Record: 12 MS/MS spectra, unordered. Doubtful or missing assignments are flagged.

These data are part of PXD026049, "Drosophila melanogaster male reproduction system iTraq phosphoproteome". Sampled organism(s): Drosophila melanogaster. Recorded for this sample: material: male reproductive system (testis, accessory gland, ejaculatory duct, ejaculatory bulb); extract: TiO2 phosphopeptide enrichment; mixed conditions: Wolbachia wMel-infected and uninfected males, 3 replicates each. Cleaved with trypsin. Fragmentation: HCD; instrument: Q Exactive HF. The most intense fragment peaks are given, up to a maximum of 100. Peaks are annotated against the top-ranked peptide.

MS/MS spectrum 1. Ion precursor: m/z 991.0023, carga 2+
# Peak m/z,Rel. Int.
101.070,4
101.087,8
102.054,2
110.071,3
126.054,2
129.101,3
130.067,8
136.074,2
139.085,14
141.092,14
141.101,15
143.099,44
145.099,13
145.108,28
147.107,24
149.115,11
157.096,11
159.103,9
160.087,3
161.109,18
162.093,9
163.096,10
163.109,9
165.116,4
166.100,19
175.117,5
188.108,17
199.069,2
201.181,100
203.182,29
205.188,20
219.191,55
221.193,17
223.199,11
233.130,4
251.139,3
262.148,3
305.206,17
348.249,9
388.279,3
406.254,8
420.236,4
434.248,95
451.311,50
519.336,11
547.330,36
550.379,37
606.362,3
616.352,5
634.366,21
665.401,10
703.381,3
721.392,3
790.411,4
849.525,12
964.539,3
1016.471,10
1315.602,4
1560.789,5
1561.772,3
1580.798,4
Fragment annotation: 451.311 y1 | 550.379 y2 | 665.401 y3 | 849.525 y5 | 964.539 y6 | 434.248 b1 | 547.330 b2 | 634.366 b3 | 721.392 b4 | 616.352 b3-H2O | 703.381 b4-H2O | 790.411 b5-H3PO4 | 406.254 a1 | 519.336 a2 | 606.362 a3 | 102.054 immonium E | 305.206 tag ion
Ranking:
1. (+304.21)-EISSS(+79.97)EDALDVK(+304.21) [0.95]
Theoretical neutral mass: 1979.9914 Da | Share of listed intensity explained: 35% | Bond coverage: 9 of 11 | Measured neutral mass: 1979.990 Da

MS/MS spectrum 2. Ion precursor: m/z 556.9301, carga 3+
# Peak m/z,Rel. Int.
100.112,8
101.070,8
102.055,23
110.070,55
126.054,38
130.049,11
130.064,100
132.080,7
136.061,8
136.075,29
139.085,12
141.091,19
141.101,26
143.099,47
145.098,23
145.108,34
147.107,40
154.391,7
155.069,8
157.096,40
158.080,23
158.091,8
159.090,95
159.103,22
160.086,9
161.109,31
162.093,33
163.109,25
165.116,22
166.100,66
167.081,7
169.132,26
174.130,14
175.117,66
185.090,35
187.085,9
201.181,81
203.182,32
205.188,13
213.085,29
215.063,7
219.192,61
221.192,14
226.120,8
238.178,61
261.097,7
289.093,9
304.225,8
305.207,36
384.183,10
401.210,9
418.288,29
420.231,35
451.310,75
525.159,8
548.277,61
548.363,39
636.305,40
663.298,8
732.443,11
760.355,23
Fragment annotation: 175.117 y1 | 401.210 y3 | 548.277 y4 | 663.298 y5 | 760.355 y6 | 420.231 b1 | 636.305 b3 | 158.091 y1-NH3 | 384.183 y3-NH3 | 102.055 immonium E | 159.090 immonium W | 305.207 tag ion
Ranking:
1. (+304.21)-DSEWSPDFPER [0.99]
Theoretical neutral mass: 1667.7734 Da | Share of listed intensity explained: 24% | Bond coverage: 7 of 10 | Measured neutral mass: 1667.768 Da

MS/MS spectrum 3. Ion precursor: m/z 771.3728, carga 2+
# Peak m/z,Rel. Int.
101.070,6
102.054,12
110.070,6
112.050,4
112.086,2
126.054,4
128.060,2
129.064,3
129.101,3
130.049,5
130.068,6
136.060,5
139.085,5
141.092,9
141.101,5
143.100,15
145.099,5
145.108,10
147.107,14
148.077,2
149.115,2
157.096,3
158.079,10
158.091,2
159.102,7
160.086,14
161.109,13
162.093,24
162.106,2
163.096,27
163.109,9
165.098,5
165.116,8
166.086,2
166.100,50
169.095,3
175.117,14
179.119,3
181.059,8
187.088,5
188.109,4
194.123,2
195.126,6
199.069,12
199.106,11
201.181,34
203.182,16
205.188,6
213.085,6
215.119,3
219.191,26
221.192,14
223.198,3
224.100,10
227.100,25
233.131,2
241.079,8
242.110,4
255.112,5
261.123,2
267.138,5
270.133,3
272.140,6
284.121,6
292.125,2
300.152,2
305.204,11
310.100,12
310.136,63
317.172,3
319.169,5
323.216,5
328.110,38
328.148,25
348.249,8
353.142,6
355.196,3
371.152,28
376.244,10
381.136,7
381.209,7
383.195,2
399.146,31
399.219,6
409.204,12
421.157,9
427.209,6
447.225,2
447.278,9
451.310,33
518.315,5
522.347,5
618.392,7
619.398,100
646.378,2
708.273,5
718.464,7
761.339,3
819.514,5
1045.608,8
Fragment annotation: 451.310 y1 | 522.347 y2 | 619.398 y3 | 718.464 y4 | 819.514 y5 | 1045.608 y7 | 130.049 b1 | 241.079 b2-H2O | 328.110 b3-H3PO4 | 399.146 b4-H3PO4 | 102.054 a1 | 310.136 internal-PET-H2O | 328.148 internal-PET | 427.209 internal-PETV
Ranking:
1. (+42.01)-SES(+79.97)APETVPAK(+304.21) [0.90]
2. (+42.01)-S(+79.97)ESAPETVPAK(+304.21) [0.10]
Localization is not certain.
Theoretical neutral mass: 1540.7329 Da | Share of listed intensity explained: 33% | Bond coverage: 7 of 10 | Measured neutral mass: 1540.731 Da

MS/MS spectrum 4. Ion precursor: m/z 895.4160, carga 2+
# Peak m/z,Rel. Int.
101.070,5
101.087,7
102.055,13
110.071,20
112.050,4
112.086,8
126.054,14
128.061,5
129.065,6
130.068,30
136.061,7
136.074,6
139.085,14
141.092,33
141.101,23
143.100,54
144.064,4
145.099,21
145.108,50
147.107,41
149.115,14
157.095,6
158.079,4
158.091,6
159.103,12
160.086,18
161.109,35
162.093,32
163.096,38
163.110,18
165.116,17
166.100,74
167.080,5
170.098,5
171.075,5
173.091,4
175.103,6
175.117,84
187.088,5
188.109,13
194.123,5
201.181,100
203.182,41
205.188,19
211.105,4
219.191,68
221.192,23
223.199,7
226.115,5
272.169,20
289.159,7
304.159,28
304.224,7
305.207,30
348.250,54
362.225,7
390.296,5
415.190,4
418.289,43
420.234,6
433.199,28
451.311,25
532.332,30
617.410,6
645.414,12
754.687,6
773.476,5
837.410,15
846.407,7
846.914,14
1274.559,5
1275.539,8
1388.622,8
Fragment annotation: 175.117 y1 | 304.159 y2 | 433.199 y3 | 418.289 b1 | 532.332 b2 | 645.414 b3 | 773.476 b4 | 158.091 y1-NH3 | 415.190 y3-H2O | 1274.559 y12-H3PO4 | 390.296 a1 | 846.407 precursor-H3PO4^2 | 101.070 immonium Q | 102.055 immonium E | 112.086 immonium R-NH3 | 305.207 tag ion | 846.914 precursor-H3PO4^2 M+1
Ranking:
1. (+304.21)-LNLQS(+79.97)SSGADEER [0.60]
2. (+304.21)-LNLQSS(+79.97)SGADEER [0.25]
3. (+304.21)-LNLQSSS(+79.97)GADEER [0.10]
Localization is not certain.
Measured neutral mass: 1788.817 Da

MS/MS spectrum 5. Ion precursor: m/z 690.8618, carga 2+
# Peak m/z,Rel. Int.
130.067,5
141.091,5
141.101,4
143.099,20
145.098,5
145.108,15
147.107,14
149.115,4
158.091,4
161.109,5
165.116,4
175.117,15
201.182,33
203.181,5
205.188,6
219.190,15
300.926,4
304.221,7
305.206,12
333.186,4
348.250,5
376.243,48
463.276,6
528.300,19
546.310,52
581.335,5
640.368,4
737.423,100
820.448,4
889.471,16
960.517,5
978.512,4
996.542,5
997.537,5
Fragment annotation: 175.117 y1 | 333.186 y3 | 640.368 y6 | 737.423 y7 | 376.243 b1 | 463.276 b2 | 158.091 y1-NH3 | 820.448 y8-H3PO4 | 546.310 b3-H3PO4 | 348.250 a1
Ranking:
1. (+304.21)-AST(+79.97)PPPITGR [0.99]
Theoretical neutral mass: 1379.7117 Da | Share of listed intensity explained: 52% | Bond coverage: 6 of 9 | Measured neutral mass: 1379.709 Da

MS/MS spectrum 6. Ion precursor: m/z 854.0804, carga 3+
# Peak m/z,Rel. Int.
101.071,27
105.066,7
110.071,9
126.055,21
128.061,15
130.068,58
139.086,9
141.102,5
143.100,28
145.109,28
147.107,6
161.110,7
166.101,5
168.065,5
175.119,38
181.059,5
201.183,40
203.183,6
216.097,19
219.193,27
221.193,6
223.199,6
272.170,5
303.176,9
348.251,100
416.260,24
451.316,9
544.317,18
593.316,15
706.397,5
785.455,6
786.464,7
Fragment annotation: 175.119 y1 | 303.176 y2 | 416.260 y3 | 544.317 y4 | 785.455 y6 | 593.316 b3 | 706.397 b4 | 101.071 immonium Q
Ranking:
1. (+304.21)-SNSLS(+79.97)QSQSQSQEQLQLQR [0.40]
2. (+304.21)-SNSLSQSQSQS(+79.97)QEQLQLQR [0.20]
3. (+304.21)-SNSLSQS(+79.97)QSQSQEQLQLQR [0.15]
4. (+304.21)-SNSLSQSQS(+79.97)QSQEQLQLQR [0.10]
Localization is not certain.
Measured neutral mass: 2559.219 Da

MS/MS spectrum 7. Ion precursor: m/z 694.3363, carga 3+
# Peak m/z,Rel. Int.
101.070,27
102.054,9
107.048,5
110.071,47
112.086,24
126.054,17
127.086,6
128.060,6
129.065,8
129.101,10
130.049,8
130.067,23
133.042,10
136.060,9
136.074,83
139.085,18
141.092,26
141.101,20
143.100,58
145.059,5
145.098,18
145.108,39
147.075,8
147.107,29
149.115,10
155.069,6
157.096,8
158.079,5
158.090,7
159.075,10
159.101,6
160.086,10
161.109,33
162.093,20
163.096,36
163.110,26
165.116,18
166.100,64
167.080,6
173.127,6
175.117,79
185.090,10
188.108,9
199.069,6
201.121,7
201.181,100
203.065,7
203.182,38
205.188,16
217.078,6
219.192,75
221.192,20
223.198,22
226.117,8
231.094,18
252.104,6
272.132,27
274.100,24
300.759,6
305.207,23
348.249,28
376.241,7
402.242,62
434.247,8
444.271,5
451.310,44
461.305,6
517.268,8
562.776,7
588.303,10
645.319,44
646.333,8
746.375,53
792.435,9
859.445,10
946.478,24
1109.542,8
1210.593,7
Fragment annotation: 175.117 y1 | 402.242 y3 | 517.268 y4 | 588.303 y5 | 645.319 y6 | 746.375 y7 | 859.445 y8 | 946.478 y9 | 1109.542 y10 | 1210.593 y11 | 461.305 b1 | 158.090 y1-NH3 | 272.132 y2-NH3 | 562.776 b7-H3PO4^2 | 102.054 immonium E | 112.086 immonium R-NH3 | 136.074 immonium Y | 305.207 tag ion
Ranking:
1. (+304.21)-RNS(+79.97)ETYSLTGADINR [0.75]
2. (+304.21)-RNSET(+79.97)YSLTGADINR [0.20]
Localization is not certain.
Measured neutral mass: 2079.987 Da

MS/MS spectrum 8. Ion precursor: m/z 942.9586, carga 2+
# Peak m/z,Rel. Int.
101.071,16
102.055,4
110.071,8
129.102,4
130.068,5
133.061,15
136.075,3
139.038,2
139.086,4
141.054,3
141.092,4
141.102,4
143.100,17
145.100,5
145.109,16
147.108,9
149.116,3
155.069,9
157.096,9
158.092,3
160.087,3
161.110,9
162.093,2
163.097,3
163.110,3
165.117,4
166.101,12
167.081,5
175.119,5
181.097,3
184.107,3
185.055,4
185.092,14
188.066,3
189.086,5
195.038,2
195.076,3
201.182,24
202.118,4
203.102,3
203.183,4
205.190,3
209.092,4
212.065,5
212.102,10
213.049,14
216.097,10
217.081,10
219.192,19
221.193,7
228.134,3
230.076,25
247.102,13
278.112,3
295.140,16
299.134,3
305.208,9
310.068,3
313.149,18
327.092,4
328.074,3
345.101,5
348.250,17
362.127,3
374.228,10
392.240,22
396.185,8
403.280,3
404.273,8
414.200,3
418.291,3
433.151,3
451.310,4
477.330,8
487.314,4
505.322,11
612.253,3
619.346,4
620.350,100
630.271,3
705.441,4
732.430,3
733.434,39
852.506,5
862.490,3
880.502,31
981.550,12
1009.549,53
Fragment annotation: 133.061 y1 | 247.102 y2 | 362.127 y3 | 392.240 b1 | 505.322 b2 | 620.350 b3 | 733.434 b4 | 880.502 b5 | 1009.549 b6 | 230.076 y2-NH3 | 345.101 y3-NH3 | 487.314 b2-H2O | 862.490 b5-H2O | 477.330 a2 | 705.441 a4 | 852.506 a5 | 981.550 a6 | 157.096 internal-PS-CO | 167.081 internal-PS-H2O | 185.092 internal-PS | 189.086 internal-TD-CO | 203.102 internal-TT | 216.097 internal-SQ | 217.081 internal-TD | 295.140 internal-PSQ-H2O | 313.149 internal-PSQ | 630.271 internal-PSQTTD | 101.071 immonium Q | 102.055 immonium E | 305.208 tag ion
Ranking:
1. (+304.21)-SLDIFEPSQTTDNN [0.99]
Theoretical neutral mass: 1883.9056 Da | Share of listed intensity explained: 58% | Bond coverage: 9 of 13 | Measured neutral mass: 1883.903 Da

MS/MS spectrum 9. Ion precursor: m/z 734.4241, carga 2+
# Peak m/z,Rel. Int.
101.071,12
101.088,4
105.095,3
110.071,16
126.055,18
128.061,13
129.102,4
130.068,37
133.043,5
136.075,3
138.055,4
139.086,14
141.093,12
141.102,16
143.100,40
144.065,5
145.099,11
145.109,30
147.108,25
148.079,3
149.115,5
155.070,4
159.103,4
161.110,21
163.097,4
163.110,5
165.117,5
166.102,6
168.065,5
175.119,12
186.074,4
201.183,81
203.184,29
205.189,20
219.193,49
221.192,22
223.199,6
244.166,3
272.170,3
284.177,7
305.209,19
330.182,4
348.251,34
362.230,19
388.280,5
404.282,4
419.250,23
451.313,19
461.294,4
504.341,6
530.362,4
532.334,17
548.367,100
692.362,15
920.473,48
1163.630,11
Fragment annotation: 451.313 y1 | 548.367 y2 | 362.230 b1 | 419.250 b2 | 532.334 b3 | 692.362 b4 | 920.473 b6 | 504.341 a3 | 133.043 immonium C(cam) | 305.209 tag ion
Ranking:
1. (+304.21)-GGIC(+57.02)IDPK(+304.21) [0.99]
Theoretical neutral mass: 1466.8377 Da | Share of listed intensity explained: 30% | Bond coverage: 6 of 7 | Measured neutral mass: 1466.834 Da

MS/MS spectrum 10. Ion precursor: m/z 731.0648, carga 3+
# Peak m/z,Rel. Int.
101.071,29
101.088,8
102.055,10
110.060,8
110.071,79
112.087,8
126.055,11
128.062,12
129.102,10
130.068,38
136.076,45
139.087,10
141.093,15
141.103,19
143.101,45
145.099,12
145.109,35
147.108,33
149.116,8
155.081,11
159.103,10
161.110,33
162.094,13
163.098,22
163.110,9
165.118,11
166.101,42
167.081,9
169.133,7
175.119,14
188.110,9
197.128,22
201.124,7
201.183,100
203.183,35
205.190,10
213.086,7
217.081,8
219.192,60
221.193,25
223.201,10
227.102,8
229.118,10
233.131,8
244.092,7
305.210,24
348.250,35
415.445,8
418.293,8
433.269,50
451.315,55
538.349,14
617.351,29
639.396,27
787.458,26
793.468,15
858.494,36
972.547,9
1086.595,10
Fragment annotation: 451.315 y1 | 538.349 y2 | 639.396 y3 | 433.269 b2 | 617.351 b4 | 787.458 b6 | 858.494 b7 | 1086.595 b9 | 793.468 y5-H3PO4 | 305.210 tag ion
Ranking:
1. (+304.21)-GAPSIGALDTLT(+79.97)ATSK(+304.21) [0.90]
2. (+304.21)-GAPSIGALDT(+79.97)LTATSK(+304.21) [0.05]
Localization is not certain.
Theoretical neutral mass: 2190.1758 Da | Share of listed intensity explained: 22% | Bond coverage: 8 of 15 | Measured neutral mass: 2190.173 Da

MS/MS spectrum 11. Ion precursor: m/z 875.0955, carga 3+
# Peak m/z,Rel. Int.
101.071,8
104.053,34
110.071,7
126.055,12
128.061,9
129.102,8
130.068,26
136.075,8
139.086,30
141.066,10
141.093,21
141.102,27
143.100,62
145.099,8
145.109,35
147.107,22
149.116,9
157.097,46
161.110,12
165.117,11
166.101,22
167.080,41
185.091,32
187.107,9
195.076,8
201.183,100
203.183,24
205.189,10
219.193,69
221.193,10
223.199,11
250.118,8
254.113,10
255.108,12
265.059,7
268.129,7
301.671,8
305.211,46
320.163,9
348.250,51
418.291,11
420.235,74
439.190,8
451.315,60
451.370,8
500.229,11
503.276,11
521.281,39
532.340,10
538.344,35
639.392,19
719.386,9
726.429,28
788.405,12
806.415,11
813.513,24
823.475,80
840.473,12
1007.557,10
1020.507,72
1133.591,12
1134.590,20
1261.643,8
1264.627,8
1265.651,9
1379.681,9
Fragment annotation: 451.315 y1 | 538.344 y2 | 639.392 y3 | 726.429 y4 | 823.475 y5 | 1007.557 y7 | 420.235 b1 | 521.281 b2 | 719.386 b4 | 806.415 b5 | 1020.507 b7 | 1133.591 b8 | 1264.627 b9 | 1261.643 y11-H3PO4 | 503.276 b2-H2O | 788.405 b5-H2O | 500.229 internal-PTSVD | 104.053 immonium M | 305.211 tag ion
Ranking:
1. (+304.21)-DTPTSVDLMGGAS(+79.97)PSPSTSK(+304.21) [0.85]
2. (+304.21)-DTPTSVDLMGGASPS(+79.97)PSTSK(+304.21) [0.10]
Localization is not certain.
Theoretical neutral mass: 2622.2709 Da | Share of listed intensity explained: 38% | Bond coverage: 13 of 19 | Measured neutral mass: 2622.265 Da

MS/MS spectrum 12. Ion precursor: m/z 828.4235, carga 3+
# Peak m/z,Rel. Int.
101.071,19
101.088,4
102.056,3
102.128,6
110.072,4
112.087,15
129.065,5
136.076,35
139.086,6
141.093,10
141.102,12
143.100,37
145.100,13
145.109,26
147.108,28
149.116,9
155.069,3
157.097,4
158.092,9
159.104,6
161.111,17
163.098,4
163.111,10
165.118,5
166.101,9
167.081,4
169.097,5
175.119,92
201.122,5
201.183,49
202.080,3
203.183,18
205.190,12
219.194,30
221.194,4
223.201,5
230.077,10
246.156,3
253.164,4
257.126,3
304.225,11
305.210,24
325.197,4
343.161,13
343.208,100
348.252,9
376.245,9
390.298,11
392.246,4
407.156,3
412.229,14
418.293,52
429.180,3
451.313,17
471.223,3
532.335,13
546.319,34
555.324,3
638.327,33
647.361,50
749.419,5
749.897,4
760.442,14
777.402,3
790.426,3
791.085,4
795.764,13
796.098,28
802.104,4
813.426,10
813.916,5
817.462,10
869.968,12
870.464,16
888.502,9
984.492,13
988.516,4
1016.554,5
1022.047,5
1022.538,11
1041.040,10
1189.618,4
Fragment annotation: 175.119 y1 | 246.156 y2 | 343.208 y3 | 1189.618 y10 | 418.293 b1 | 532.335 b2 | 647.361 b3 | 760.442 b4 | 817.462 b5 | 888.502 b6 | 1016.554 b7 | 158.092 y1-NH3 | 325.197 y3-H2O | 412.229 y4-H3PO4 | 638.327 y6-H3PO4 | 546.319 y10-H3PO4^2 | 813.426 y15-H3PO4^2 | 869.968 y16-H3PO4^2 | 984.492 y18-H3PO4^2 | 1022.047 b16-H3PO4^2 | 390.298 a1 | 795.764 precursor-H3PO4^3 | 129.065 internal-GA | 141.102 internal-PA-CO | 169.097 internal-PA | 202.080 internal-ND-CO | 230.077 internal-ND | 343.161 internal-NDI | 407.156 internal-QYD | 101.071 immonium Q | 102.056 immonium E | 112.087 immonium R-NH3 | 136.076 immonium Y | 305.210 tag ion | 796.098 precursor-H3PO4^3 M+1 | 870.464 y16-H3PO4^2 M+1
Ranking:
1. (+304.21)-INDIGAQYDALIRPES(+79.97)PAR [0.99]
Theoretical neutral mass: 2482.2524 Da | Share of listed intensity explained: 61% | Bond coverage: 11 of 18 | Measured neutral mass: 2482.249 Da